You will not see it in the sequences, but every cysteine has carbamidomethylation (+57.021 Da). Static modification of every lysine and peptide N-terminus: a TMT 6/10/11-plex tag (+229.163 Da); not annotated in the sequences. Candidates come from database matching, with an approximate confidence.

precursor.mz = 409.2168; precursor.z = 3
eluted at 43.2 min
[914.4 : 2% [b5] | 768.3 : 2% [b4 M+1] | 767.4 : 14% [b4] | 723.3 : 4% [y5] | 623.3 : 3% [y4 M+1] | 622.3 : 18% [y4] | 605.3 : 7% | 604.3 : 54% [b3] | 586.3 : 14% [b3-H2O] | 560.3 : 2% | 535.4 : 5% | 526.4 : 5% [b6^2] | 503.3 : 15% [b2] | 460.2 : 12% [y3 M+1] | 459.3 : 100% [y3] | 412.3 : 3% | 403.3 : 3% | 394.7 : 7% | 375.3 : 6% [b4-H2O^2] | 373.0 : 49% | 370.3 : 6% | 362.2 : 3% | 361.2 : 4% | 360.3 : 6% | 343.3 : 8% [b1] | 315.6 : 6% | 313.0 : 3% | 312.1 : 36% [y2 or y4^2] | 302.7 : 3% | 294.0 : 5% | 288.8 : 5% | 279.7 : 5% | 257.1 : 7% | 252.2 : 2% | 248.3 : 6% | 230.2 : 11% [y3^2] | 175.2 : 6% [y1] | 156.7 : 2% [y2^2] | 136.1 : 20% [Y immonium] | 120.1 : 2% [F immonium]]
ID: ICTYFHR
Est. probability: 0.99
Elemental formula: C53[13C]4H85N14[15N]O13S | Theoretical neutral mass: 1224.6277 Da | Intensity explained: 71% | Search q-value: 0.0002 | Protein match: Denticleless protein homolog (DTL, Q9NZJ0) | Residues: 709-715 | Order taken from the database: none

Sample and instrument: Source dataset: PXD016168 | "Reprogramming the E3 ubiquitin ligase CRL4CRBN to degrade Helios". Source species: Homo sapiens. The sample: run type: fraction series; strain: Jurkat; material: cells; health: T-cell acute lymphoblastic leukemia cell line; time: 4 hours; tmt channels: vehicle (DMSO) x3, ALV1 1 µM, ALV2 1 µM; fraction: 5. Protein cleavage by trypsin. MS instrument: Orbitrap Fusion Lumos | fragmentation: CID. The fragment scans are low resolution (about ±0.5 m/z).